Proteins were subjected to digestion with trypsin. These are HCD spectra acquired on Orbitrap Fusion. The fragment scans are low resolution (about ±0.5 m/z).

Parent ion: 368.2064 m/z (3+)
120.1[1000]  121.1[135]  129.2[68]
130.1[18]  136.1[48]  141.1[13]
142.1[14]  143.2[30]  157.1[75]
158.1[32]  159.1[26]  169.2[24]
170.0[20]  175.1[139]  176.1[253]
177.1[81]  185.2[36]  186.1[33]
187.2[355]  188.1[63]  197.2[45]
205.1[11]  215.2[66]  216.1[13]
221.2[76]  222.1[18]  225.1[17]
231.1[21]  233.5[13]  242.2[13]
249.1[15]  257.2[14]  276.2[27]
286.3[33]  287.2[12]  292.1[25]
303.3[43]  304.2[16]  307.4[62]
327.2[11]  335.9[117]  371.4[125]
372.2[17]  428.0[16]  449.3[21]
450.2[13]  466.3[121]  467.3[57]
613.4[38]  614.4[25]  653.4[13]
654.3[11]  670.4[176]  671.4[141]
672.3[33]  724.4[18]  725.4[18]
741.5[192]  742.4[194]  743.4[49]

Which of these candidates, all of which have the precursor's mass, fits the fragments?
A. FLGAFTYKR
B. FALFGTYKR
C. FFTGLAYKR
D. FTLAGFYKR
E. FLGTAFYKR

Choice D, FTLAGFYKR. Matched b and y ions by option: 4 for A, 4 for B, 4 for C, 12 for D and 6 for E.

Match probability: 99%
Ions assigned:
- 175.1: y1 +R
- 303.3: y2 +K
- 466.3: y3 +Y
- 613.4: y4 +F
- 307.4: y4^2
- 670.4: y5 +G
- 335.9: y5^2
- 741.5: y6 +A
- 371.4: y6^2
- 157.1: y1-18
- 286.3: y2-17
- 449.3: y3-17
- 231.1: b2-18
- 221.2: a2
- 120.1: Imm-F
- 136.1: Imm-Y